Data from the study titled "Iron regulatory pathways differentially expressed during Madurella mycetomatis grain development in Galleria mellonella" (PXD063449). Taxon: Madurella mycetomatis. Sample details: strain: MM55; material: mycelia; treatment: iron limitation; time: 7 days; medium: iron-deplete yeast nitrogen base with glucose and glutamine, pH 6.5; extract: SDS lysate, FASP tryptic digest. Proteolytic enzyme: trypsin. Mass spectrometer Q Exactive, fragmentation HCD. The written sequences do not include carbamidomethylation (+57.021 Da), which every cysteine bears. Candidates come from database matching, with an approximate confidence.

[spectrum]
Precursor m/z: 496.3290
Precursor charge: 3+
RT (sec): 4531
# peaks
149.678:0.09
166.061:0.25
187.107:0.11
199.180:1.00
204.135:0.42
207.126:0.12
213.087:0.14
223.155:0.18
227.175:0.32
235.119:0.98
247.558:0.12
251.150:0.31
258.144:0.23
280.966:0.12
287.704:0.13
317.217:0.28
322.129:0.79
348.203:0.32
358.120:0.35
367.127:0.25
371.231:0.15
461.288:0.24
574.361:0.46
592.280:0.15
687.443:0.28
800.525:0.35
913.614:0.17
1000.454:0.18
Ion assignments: 187.107 -> y2-NH3, 199.180 -> a2, 204.135 -> y2, 227.175 -> b2, 258.144 -> int(IGS), 317.217 -> y3, 574.361 -> b5, 687.443 -> b6, 800.525 -> b7, 913.614 -> b8
Top hit: LLIPHILIGSIIGK
Assignment confidence: 99%
Not ruled out: -
Error: +0.3 ppm; Matched intensity: 43%; Backbone bonds with an ion: 7 of 13; Taxon: Madurella mycetomatis; Neutral mass: 1485.965 Da; Order not fixed by the main ion series: I3-H5, G9-I11, G13-K14